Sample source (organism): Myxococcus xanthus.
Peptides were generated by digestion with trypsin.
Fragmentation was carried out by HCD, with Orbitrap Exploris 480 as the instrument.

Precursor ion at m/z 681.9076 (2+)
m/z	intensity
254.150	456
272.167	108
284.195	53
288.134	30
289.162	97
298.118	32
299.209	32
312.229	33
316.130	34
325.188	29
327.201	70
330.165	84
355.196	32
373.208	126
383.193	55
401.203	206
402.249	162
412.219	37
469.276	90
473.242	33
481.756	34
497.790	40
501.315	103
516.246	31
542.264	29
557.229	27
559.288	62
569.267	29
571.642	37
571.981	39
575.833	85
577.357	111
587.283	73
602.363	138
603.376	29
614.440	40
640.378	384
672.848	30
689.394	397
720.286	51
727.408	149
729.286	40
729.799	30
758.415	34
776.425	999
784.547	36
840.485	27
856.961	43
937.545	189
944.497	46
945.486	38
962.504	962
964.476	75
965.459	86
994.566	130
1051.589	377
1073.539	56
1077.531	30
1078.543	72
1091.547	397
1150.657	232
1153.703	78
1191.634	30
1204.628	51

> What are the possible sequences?
LVVGGPLSPATVPR - 99%

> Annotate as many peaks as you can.
  312.23 b3
  325.19 int(GGPL)
  355.20 int(GPLS)
  469.28 y9^2
  497.79 y10^2
  575.83 y12^2
  640.38 y6
  727.41 y7
  840.49 y8
  937.55 y9
  994.57 y10
  1051.59 y11
  1150.66 y12
Probably mixed in: ASLEWSSTVLNR (2+), giving y2 289.16, b4 401.20, y4 501.32, b5 587.28, y5 602.36, y6 689.39, y7 776.43, y8 962.50, y9 1091.55, y10 1204.63